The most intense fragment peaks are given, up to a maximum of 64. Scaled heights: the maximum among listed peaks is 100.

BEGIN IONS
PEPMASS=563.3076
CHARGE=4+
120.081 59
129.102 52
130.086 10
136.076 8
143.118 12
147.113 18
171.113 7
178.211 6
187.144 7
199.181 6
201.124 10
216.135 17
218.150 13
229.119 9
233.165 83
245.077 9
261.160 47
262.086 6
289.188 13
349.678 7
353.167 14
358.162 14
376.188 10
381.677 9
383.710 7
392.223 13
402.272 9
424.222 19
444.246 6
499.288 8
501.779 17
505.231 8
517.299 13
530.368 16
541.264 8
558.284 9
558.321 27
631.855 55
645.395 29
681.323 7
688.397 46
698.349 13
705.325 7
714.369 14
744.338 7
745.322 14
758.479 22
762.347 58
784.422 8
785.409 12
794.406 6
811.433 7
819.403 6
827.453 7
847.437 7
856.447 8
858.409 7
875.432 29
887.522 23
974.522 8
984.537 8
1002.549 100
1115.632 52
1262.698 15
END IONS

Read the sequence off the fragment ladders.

Precursor (4+) at m/z 563.3076: neutral mass 2249.201 Da.

In the y series, reading runs from the C-terminus and begins at water plus a proton (19.018):
y1 147.113: +128.095 = K
y2 218.150: +71.037 = A
y3 289.188: +71.038 = A
y4 402.272: +113.084 = L/I
y5 530.368: +128.096 = K
y6 645.395: +115.027 = D
y7 758.479: +113.084 = L/I
y8 887.522: +129.043 = E
y9 1002.549: +115.027 = D
y10 1115.632: +113.083 = L/I
y11 1262.698: +147.066 = F
MH+ - last y ion: 987.51 = a gap that this step does not resolve

Start at 1.007 (a proton) and follow the b series from the N-terminus:
b2 216.135: +215.128 = maybe K + S; order not shown
b4 444.246: +228.111 = maybe D + L/I, or E + V, or M + P; order not shown
b6 705.325: +261.079 = maybe C(+57.02) + T, or M(+15.99) + N; order not shown
b7 762.347: +57.022 = G
b8 875.432: +113.085 = L/I

Across the two ladders, b 875.432 to the complement of y 1262.698: 113.09 = L/I

So far the sequence reads {215.128}{228.111}{261.079}GLLFLDELDKLAAK, with masses in place of the unread parts. Any L could be I.

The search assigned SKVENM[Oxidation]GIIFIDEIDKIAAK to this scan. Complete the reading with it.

SK accounts for the 215.128 gap (calc. 215.127).
VE accounts for the 228.111 gap (calc. 228.111).
NM[Oxidation] accounts for the 261.079 gap (calc. 261.078).
Total: 2249.198 Da calculated, 2249.201 Da from the precursor.

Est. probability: 99%
What each peak is:
120.08,imm F
129.10,y1-H2O
130.09,y1-NH3
143.12,internal GI-CO
147.11,y1
171.11,internal GI
201.12,y2-NH3
216.14,b2
218.15,y2
229.12,internal VE
233.17,internal IF-CO
245.08,internal DE
261.16,internal IF
262.09,internal NM[Oxidation]
289.19,y3
353.17,b6^2
358.16,internal IDE
376.19,internal FID
381.68,b7^2
402.27,y4
444.25,b4
501.78,y9^2
505.23,internal FIDE
530.37,y5
541.26,b5-NH3
558.32,y10^2
631.86,y11^2
645.40,y6
688.40,y12^2
698.35,b7-CH4SO
705.33,b6
744.34,b7-H2O
745.32,b7-NH3
758.48,y7
762.35,b7
794.41,b14-H2O^2
811.43,b8-CH4SO
847.44,a8
858.41,b8-NH3
875.43,b8
887.52,y8
984.54,y9-H2O
1002.55,y9
1115.63,y10
1262.70,y11